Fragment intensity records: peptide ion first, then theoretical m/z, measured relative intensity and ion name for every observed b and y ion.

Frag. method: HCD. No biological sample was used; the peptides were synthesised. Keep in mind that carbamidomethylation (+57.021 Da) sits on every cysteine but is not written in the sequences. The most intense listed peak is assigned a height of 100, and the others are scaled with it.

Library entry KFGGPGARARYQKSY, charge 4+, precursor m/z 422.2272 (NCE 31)
mz[600.318] = 100 y10 2+
mz[432.898] = 63 y11 3+
mz[705.865] = 57 y13 2+
mz[390.214] = 33 b4
mz[536.288] = 32 y8 2+
mz[571.807] = 28 y9 2+
mz[677.355] = 24 y12 2+
mz[648.844] = 21 y11 2+
mz[451.906] = 17 y12 3+
mz[519.936] = 13 y14 3+
mz[470.913] = 11 y13 3+
mz[544.288] = 6 b6
mz[276.171] = 3 b2
mz[381.540] = 3 y9 3+
mz[397.208] = 3 y3
mz[421.735] = 3 b9 2+
mz[333.192] = 2 b3
mz[844.431] = 2 y6

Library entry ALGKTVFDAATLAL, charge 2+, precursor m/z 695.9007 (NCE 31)
mz[185.128] = 100 b2
mz[1075.578] = 94 b11
mz[203.139] = 87 y2
mz[974.531] = 79 b10
mz[452.250] = 73 b9 2+
mz[903.493] = 67 b9
mz[538.293] = 62 b11 2+
mz[832.456] = 52 b8
mz[487.769] = 37 b10 2+
mz[132.102] = 31 y1
mz[570.361] = 31 b6
mz[717.429] = 27 b7
mz[416.732] = 21 b8 2+
mz[316.223] = 13 y3
mz[471.293] = 13 b5
mz[1188.662] = 12 b12
mz[370.245] = 8 b4

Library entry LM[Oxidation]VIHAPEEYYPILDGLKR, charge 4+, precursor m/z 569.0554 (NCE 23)
mz[671.698] = 100 y17 3+
mz[531.615] = 93 y13 3+
mz[456.287] = 50 y8 2+
mz[720.710] = 36 y18 3+
mz[796.920] = 36 y13 2+
mz[681.375] = 29 b6
mz[555.294] = 25 y14 3+
mz[681.824] = 25 b11 2+
mz[701.430] = 25 y6
mz[261.127] = 21 b2
mz[341.191] = 21 b6 2+
mz[600.292] = 21 b10 2+
mz[537.819] = 18 y9 2+
mz[588.346] = 18 y5
mz[305.673] = 14 b5 2+
mz[610.338] = 14 b5
mz[619.351] = 14 y10 2+
mz[638.676] = 14 y16 3+
mz[911.567] = 14 y8
mz[237.163] = 11 y4 2+
mz[351.219] = 11 y6 2+
mz[454.239] = 11 b8 2+
mz[518.760] = 11 b9 2+
mz[683.872] = 11 y11 2+
mz[748.393] = 11 y12 2+
mz[473.319] = 7 y4
mz[730.350] = 7 b12 2+
mz[1036.513] = 7 b9
mz[1199.577] = 7 b10
mz[360.195] = 4 b3
mz[832.438] = 4 y14 2+
mz[900.948] = 4 b15 2+

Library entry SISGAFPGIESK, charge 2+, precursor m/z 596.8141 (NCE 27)
mz[992.505] = 100 y10
mz[630.346] = 54 y6
mz[201.123] = 36 b2
mz[777.414] = 24 y7
mz[905.473] = 18 y9
mz[848.451] = 7 y8
mz[288.155] = 6 b3
mz[496.756] = 4 y10 2+
mz[234.145] = 3 y2
mz[389.211] = 3 y7 2+
mz[416.214] = 3 b5
mz[533.293] = 3 y5
mz[345.177] = 2 b4
mz[315.676] = 1 y6 2+
mz[563.282] = 1 b6

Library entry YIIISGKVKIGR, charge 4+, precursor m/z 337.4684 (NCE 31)
mz[422.772] = 100 y8 2+
mz[479.314] = 55 y9 2+
mz[473.319] = 42 y4
mz[572.388] = 38 y5
mz[379.256] = 25 y7 2+
mz[277.155] = 19 b2
mz[345.224] = 19 y3
mz[844.536] = 16 y8
mz[232.140] = 13 y2
mz[757.504] = 10 y7
mz[350.745] = 9 y6 2+
mz[175.119] = 7 y1
mz[535.856] = 7 y10 2+
mz[700.483] = 3 y6
mz[390.239] = 2 b3
mz[286.698] = 1 y5 2+